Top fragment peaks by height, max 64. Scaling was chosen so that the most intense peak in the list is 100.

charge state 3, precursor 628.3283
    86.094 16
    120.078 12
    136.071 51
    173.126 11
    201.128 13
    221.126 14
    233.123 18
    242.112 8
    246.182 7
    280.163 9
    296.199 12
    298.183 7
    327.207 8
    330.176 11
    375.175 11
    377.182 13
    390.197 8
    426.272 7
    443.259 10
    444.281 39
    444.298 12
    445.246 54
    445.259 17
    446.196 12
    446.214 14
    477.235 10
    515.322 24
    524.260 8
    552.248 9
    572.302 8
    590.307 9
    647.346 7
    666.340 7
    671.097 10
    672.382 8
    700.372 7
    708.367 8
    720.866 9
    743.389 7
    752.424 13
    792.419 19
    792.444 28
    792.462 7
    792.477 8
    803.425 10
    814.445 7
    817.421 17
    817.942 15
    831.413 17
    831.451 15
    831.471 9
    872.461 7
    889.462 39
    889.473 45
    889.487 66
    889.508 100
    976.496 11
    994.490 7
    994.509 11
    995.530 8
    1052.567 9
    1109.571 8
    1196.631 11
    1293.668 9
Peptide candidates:
#1 LSLEFPSGYPYNAPTVK - 99%
Molecular formula: C89H131N19O26
Calculated monoisotopic mass: 1881.9513 Da
Mass error: +6.3 ppm
Backbone bonds with an ion: 9 of 16
Protein match: Ubiquitin-conjugating enzyme E2 C (UBE2C, O00762)
Protein positions: 81-97
Residues whose order the peaks leave open: L1-E4, P6-S7, Y11-N12, P14-T15, V16-K17
What each peak is:
    86.094 16 Imm-L/I
    120.078 12 Imm-F
    136.071 51 n/a
    173.126 11 a2
    201.128 13 n/a
    221.126 14 n/a
    233.123 18 n/a
    242.112 8 n/a
    246.182 7 y2
    280.163 9 n/a
    296.199 12 b3-H2O
    298.183 7 n/a
    327.207 8 n/a
    330.176 11 n/a
    375.175 11 n/a
    377.182 13 n/a
    390.197 8 n/a
    426.272 7 y4-H2O
    443.259 10 b4
    444.281 39 y4
    444.298 12 n/a
    445.246 54 y8++
    445.259 17 n/a
    446.196 12 n/a
    446.214 14 n/a
    477.235 10 int. SLEF
    515.322 24 y5
    524.260 8 n/a
    552.248 9 n/a
    572.302 8 b5-H2O
    590.307 9 b5
    647.346 7 n/a
    666.340 7 n/a
    671.097 10 n/a
    672.382 8 n/a
    700.372 7 n/a
    708.367 8 n/a
    720.866 9 y13++
    743.389 7 n/a
    752.424 13 n/a
    792.419 19 y7
    792.444 28 n/a
    792.462 7 n/a
    792.477 8 n/a
    803.425 10 n/a
    814.445 7 n/a
    817.421 17 n/a
    817.942 15 n/a
    831.413 17 b8
    831.451 15 n/a
    831.471 9 n/a
    872.461 7 y8-NH3
    889.462 39 n/a
    889.473 45 y8
    889.487 66 n/a
    889.508 100 n/a
    976.496 11 b9-H2O
    994.490 7 b9
    994.509 11 n/a
    995.530 8 n/a
    1052.567 9 n/a
    1109.571 8 y10
    1196.631 11 n/a
    1293.668 9 y12

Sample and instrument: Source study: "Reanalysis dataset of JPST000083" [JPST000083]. Material from Homo sapiens was analysed. Sample details: strain: 414C2 induced pluripotent stem cell line; material: cells. Proteins were cut into peptides with trypsin. Spectra were acquired on TripleTOF 5600.